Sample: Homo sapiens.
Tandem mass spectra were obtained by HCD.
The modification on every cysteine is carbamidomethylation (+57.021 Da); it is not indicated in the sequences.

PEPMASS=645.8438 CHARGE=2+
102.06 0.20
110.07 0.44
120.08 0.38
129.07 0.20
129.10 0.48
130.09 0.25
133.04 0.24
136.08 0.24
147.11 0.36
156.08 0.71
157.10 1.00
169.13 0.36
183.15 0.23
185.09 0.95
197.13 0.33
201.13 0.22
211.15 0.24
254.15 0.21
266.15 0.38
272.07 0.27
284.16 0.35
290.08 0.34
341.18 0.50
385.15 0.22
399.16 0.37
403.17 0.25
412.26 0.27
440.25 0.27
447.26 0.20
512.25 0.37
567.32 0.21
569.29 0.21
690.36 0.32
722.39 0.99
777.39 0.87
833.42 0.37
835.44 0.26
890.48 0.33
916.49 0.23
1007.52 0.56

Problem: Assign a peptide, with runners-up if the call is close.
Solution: SPVGVQ(deam)PILNEH (firm)

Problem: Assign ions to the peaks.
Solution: 102.06 = immonium E, 110.07 = immonium H, 156.08 = y1, 157.10 = a2, 169.13 = int PV-CO, 183.15 = int PI-CO, 185.09 = b2, 197.13 = int PV, 211.15 = int PI, 254.15 = int PVG, 266.15 = b3-H2O, 284.16 = b3, 341.18 = b4, 399.16 = y3, 412.26 = a5, 440.25 = b5, 512.25 = y4, 569.29 = b6, 722.39 = y6, 833.42 = y7-H2O, 1007.52 = y9

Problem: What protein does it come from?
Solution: Haptoglobin (HP, P00738), residues 326 to 337 (other genes whose proteins hold it: 1).